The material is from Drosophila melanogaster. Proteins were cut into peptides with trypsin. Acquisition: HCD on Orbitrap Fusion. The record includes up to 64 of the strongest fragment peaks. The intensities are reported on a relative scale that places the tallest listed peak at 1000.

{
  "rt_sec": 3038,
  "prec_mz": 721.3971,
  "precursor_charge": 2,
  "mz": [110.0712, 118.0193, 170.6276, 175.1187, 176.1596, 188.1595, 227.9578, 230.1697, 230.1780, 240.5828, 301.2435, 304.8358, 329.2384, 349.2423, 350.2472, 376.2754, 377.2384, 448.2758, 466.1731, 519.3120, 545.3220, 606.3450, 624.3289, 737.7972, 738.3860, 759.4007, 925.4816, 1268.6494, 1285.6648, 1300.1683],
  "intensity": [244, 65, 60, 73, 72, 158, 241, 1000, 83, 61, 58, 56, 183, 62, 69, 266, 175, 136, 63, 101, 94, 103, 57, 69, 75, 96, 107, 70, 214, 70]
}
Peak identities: whole tag at 230.17; y1 at 376.28; b1 at 377.24; b2 at 448.28; b4 at 606.35; b3 at 519.31; a1 at 349.24
Peptide: (+229.16)-FAASVNSC(+57.02)K(+229.16) - 98%
PTMs: a TMT 6/10/11-plex tag on the N-terminus, carbamidomethylation on C8 and a TMT 6/10/11-plex tag on K9 | Elemental formula: C57[13C]8H106N14[15N]2O18S | Calculated monoisotopic mass: 1440.7801 Da | Error: -0.3 ppm | Intensity explained: 44% | Backbone bonds with an ion: 5 of 8 | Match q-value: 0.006 | Protein match: Protein claret segregational (ncd, P20480) | Position in protein: 663-671